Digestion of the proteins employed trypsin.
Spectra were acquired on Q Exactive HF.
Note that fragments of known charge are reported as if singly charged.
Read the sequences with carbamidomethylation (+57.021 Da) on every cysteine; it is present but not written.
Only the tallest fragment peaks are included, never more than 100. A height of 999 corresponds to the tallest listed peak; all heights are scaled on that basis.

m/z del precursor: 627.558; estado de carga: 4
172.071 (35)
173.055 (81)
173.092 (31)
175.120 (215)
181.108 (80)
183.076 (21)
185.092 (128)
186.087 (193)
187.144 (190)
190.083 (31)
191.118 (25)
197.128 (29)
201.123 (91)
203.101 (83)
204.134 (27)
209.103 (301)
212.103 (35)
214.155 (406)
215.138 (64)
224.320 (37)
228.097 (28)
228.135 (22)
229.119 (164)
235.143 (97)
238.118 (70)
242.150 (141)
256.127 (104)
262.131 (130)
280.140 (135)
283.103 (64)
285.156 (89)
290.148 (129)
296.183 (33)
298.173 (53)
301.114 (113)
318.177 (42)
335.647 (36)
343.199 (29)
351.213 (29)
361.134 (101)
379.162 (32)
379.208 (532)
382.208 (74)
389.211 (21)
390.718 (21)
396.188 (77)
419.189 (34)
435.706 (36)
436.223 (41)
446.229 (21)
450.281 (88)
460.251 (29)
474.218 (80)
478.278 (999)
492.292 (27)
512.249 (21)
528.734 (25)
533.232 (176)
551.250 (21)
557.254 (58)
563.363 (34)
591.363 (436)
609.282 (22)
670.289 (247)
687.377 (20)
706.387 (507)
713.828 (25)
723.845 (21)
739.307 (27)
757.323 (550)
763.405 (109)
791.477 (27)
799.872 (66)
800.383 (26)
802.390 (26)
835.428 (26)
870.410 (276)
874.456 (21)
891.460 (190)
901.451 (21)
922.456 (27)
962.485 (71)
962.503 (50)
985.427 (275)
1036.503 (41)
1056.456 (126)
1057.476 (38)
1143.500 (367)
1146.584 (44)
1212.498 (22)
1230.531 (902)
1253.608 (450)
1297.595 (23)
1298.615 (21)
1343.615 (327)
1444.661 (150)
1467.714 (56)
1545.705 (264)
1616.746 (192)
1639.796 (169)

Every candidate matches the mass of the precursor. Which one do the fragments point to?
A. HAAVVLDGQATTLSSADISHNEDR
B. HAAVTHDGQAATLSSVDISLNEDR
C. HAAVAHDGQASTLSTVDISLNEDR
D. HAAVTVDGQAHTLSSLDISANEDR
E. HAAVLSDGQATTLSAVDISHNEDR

A, HAAVVLDGQATTLSSADISHNEDR. Matching the b and y ions to the spectrum gives 31 for A, 7 for B, 7 for C, 7 for D and 15 for E.

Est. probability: 0.99
Identified fragments:
y1 175.120
y2 290.148
y3 419.189
y4 533.232
y5 670.289
y5(2+) 335.647
y6 757.323
y6(2+) 379.162
y7 870.410
y7(2+) 435.706
y8 985.427
y9 1056.456
y9(2+) 528.734
y10 1143.500
y11 1230.531
y12 1343.615
y13 1444.661
y14 1545.705
y15 1616.746
b2 209.103
b3 280.140
b4 379.208
b5 478.278
b6 591.363
b6(2+) 296.183
b7 706.387
b8 763.405
b8(2+) 382.208
b9 891.460
b9(2+) 446.229
b10 962.503
y6-18 739.307
y13-18(2+) 713.828
y15-18(2+) 799.872
b3-18 262.131
b9-17 874.456
b12-18 1146.584
b21-17(2+) 1036.503
a2 181.108
a4 351.213
a5 450.281
a6 563.363
int DG 173.055
int AT 173.092
int TT-18 185.092
int GQ 186.087
int TL-28 187.144
int TL-18 197.128
int LS 201.123
int TT 203.101
int TL 215.138
int LD 229.119
int AAV 242.150
int DGQ 301.114
int SSAD 361.134